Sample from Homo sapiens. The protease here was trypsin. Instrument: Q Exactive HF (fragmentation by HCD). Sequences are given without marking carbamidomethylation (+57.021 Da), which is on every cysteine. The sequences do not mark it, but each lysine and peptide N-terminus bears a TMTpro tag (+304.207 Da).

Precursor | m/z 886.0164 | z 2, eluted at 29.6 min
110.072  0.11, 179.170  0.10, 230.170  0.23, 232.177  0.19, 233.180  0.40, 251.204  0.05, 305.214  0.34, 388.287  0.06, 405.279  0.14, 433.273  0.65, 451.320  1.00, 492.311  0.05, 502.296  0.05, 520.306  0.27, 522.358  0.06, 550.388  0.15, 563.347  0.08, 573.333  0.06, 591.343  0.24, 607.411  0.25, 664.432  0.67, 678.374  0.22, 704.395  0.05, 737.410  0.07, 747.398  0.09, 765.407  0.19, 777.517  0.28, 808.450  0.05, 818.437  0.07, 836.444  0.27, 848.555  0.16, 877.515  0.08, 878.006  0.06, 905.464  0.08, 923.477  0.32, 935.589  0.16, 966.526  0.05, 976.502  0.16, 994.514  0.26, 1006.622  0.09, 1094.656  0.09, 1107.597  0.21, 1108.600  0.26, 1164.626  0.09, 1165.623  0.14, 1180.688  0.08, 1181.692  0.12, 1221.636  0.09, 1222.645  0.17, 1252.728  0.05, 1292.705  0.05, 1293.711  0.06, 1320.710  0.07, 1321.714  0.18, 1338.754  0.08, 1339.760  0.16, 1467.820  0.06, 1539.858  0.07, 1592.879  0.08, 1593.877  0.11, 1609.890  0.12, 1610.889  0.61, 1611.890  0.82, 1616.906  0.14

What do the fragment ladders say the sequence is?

Precursor at m/z 886.0164 and 2+, hence neutral mass 1770.018 Da.

Reading the y ions from the C-terminus, with water plus a proton (19.018) as the start:
y1 451.320: +432.302 = K(+304.21)
y2 550.388: +99.068 = V
y3 607.411: +57.023 = G
y4 664.432: +57.021 = G
y5 777.517: +113.085 = L/I
y6 848.555: +71.038 = A
y7 935.589: +87.034 = S
y8 1006.622: +71.033 = A
y10 1180.688: +174.066 = a mass that would fit S + S
y12 1338.754: +158.066 = possibly A + S, or G + T
The whole peptide (MH+) lies 432.27 above the last y ion, matching Q with the terminal +304.21

The b ladder begins at 1.007 (a proton) and is read from the N-terminus:
b1 433.273: +432.266 = Q with the terminal +304.21
b2 520.306: +87.033 = S
b3 591.343: +71.037 = A
b4 678.374: +87.031 = S
b5 765.407: +87.033 = S
b6 836.444: +71.037 = A
b7 923.477: +87.033 = S
b8 994.514: +71.037 = A
b9 1107.597: +113.083 = L/I
b10 1164.626: +57.029 = G
b11 1221.636: +57.010 = G
b12 1320.710: +99.074 = V
Going from the last b ion to the whole peptide (MH+ minus water): 432.30 = K(+304.21)

The matched peptide reads QSASSASALGGVK and has a calculated mass of 1770.013 Da. The masses do not tell L from I, so that choice is not read from the ladders.

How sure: 99%
Fragment assignments: 305.21 (intact tag), 405.28 (a1), 433.27 (b1), 451.32 (y1), 492.31 (a2), 502.30 (b2-H2O), 520.31 (b2), 550.39 (y2), 563.35 (a3), 573.33 (b3-H2O), 591.34 (b3), 607.41 (y3), 664.43 (y4), 678.37 (b4), 737.41 (a5), 747.40 (b5-H2O), 765.41 (b5), 777.52 (y5), 808.45 (a6), 818.44 (b6-H2O), 836.44 (b6), 848.56 (y6), 905.46 (b7-H2O), 923.48 (b7), 935.59 (y7), 976.50 (b8-H2O), 994.51 (b8), 1006.62 (y8), 1107.60 (b9), 1108.60 (b9 isotope), 1164.63 (b10), 1180.69 (y10), 1181.69 (y10 isotope), 1221.64 (b11), 1320.71 (b12), 1338.75 (y12)